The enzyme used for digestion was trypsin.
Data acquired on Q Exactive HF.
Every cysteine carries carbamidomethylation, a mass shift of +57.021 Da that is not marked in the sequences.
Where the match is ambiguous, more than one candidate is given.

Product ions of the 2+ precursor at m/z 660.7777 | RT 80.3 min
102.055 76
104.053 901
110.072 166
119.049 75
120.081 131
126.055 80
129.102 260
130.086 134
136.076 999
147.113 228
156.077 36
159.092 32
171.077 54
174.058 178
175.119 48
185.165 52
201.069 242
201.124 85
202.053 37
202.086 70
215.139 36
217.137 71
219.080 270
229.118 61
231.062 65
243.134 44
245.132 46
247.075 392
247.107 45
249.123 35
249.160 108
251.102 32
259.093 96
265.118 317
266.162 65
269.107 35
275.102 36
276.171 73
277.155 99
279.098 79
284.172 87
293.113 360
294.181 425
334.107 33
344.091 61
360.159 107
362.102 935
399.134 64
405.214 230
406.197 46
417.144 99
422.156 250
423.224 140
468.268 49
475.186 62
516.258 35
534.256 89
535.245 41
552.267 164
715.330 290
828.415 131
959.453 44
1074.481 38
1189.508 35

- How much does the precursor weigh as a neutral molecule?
  1319.541 Da, obtained as 2 × (m/z − 1.00728).

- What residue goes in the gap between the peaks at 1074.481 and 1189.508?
  gap=115.027; residue=aspartate (D); residue mass=115.027

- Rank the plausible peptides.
  MDDMIYEEFK
Certainty: 99%
Could also be: none

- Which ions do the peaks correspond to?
  102.06 (imm. E), 104.05 (imm. M), 120.08 (imm. F), 129.10 (y1-H2O), 130.09 (y1-NH3), 136.08 (imm. Y), 147.11 (y1), 217.14 (int. MI-CO), 219.08 (a2), 231.06 (int. DD), 245.13 (int. MI), 247.08 (b2), 259.09 (int. EE), 265.12 (int. YE-CO), 275.10 (int. YE-H2O), 276.17 (y2-H2O), 277.16 (y2-NH3), 293.11 (int. YE), 294.18 (y2), 334.11 (a3), 344.09 (b3-H2O), 360.16 (int. DMI), 362.10 (b3), 405.21 (y3-H2O), 406.20 (y3-NH3), 422.16 (int. YEE), 423.22 (y3), 475.19 (int. DDMI), 534.26 (y4-H2O), 535.25 (y4-NH3), 552.27 (y4), 715.33 (y5), 828.42 (y6), 959.45 (y7), 1074.48 (y8), 1189.51 (y9)

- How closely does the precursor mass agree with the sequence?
  The m/z should be 660.7780 in theory, so the error is -0.4 ppm.